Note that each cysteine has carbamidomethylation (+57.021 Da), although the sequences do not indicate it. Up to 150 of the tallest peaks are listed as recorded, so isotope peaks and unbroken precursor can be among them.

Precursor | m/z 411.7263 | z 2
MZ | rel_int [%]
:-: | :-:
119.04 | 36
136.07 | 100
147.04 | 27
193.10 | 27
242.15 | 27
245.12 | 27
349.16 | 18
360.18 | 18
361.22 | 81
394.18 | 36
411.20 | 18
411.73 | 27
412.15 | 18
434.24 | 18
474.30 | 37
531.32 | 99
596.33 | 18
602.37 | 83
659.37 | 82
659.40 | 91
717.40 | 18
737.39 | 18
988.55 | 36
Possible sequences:
* YGAGIVSR | 99%
PTMs: none; Monoisotopic mass: 821.4396 Da; Intensity explained: 63%; Bonds covered: 5 of 7; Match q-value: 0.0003; Neutral mass: 821.438 Da
Peak annotations:
m/z 361.22: y3 +VSR
m/z 474.30: y4 +I
m/z 531.32: y5 +G
m/z 602.37: y6 +A
m/z 659.37: y7 +G
m/z 349.16: b4
m/z 245.12: y2-NH3
m/z 193.10: a2
m/z 411.73: precursor++
m/z 242.15: AGI internal
m/z 136.07: imm. Y

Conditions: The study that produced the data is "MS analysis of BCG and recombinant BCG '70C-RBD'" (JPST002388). Sample details: organism: Mycobacterium bovis BCG; medium: Sauton medium; extract: SDS-PAGE gel band, in-gel trypsin digest. Proteolysis: trypsin. Acquired on TripleTOF 5600.